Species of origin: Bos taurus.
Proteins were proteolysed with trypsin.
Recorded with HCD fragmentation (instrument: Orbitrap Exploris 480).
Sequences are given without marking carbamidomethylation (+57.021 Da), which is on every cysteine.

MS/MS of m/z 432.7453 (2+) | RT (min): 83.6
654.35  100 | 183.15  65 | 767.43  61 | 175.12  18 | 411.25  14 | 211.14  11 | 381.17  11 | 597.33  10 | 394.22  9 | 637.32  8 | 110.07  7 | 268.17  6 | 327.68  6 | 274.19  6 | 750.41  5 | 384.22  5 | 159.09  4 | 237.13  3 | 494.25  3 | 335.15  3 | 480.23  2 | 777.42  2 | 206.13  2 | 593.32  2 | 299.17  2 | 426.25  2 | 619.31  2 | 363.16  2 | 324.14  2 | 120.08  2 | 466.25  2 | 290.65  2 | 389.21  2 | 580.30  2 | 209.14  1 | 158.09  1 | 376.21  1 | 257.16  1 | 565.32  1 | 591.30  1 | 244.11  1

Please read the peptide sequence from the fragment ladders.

The neutral mass is 863.476 Da for the 2+ precursor at m/z 432.7453.

Here is the y series, read from the C-terminus and starting from water plus a proton (19.018):
y1 175.12: +156.10 = R
y2 274.19: +99.07 = V
y3 411.25: +137.06 = H
y4 597.33: +186.08 = W
y5 654.35: +57.02 = G
y6 767.43: +113.08 = L/I
MH+ - last y ion: 97.05 = P

In the b series, reading runs from the N-terminus and begins at a proton (1.007):
b2 211.14: +210.13 = maybe L/I + P; order not shown
b3 268.17: +57.03 = G
b5 591.30: +323.13 = maybe H + W; order not shown
From the last b ion up to MH+ less water: 255.17 = maybe R + V; order not shown

Matched to PLGWHVR, 863.477 Da calc. These steps cannot tell L from I.

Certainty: 0.99
Peaks accounted for: 175.12 y1 | 274.19 y2 | 411.25 y3 | 597.33 y4 | 299.17 y4^2 | 654.35 y5 | 327.68 y5^2 | 767.43 y6 | 384.22 y6^2 | 211.14 b2 | 268.17 b3 | 591.30 b5 | 158.09 y1-17 | 257.16 y2-17 | 394.22 y3-17 | 580.30 y4-17 | 290.65 y4-17^2 | 637.32 y5-17 | 750.41 y6-17 | 183.15 a2 | 209.14 internal HV-28 | 237.13 internal HV | 244.11 internal GW | 324.14 internal WH | 381.17 internal GWH | 480.23 internal GWHV | 494.25 internal LGWH | 110.07 imm. H | 159.09 imm. W